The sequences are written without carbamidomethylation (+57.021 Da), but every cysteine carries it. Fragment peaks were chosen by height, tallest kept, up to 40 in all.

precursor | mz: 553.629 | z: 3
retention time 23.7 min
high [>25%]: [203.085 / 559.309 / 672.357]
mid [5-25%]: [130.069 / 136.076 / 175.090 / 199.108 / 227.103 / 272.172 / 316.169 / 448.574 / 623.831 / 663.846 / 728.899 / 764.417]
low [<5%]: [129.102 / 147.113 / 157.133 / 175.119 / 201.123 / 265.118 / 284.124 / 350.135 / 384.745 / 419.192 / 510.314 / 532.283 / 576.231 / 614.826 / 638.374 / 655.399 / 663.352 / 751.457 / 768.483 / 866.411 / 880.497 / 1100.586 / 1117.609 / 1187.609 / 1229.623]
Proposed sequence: MAIPEGYEIQVRPR (confidence 0.99)
Modifications: none
Molecular formula: C73H119N21O21S
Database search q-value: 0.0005
Protein: dUTP diphosphatase (Cthe_2085, A3DH63)
Residues the ladder does not order: G6-E8, Q10-R12
Ions assigned: immonium Y 136.076, a2 175.090, y1 175.119, int. PE-CO 199.108, b2 203.085, int. PE 227.103, y2 272.172, int. PEG 284.124, b3 316.169, int. EGY 350.135, y6++ 384.745, y11+++ 448.574, y4-NH3 510.314, y9++ 559.309, int. PEGYE 576.231, y10-H2O++ 614.826, y10++ 623.831, y5-NH3 638.374, y5 655.399, y11-H2O++ 663.352, y11-NH3++ 663.846, y11++ 672.357, y12++ 728.899, y6-NH3 751.457, y13++ 764.417, y6 768.483, y7-NH3 880.497, y9-NH3 1100.586, y9 1117.609, y10-NH3 1229.623

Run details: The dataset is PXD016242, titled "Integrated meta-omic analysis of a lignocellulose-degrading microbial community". Sample details: organism: SEM1b microbial consortium (Ruminiclostridium thermocellum, Coprothermobacter proteolyticus, Methanothermobacter thermautotrophicus and others); material: cells from culture; medium: spruce cellulose medium; time: 13 h. Proteolysis was carried out with trypsin. Instrument and fragmentation method: Q Exactive, HCD.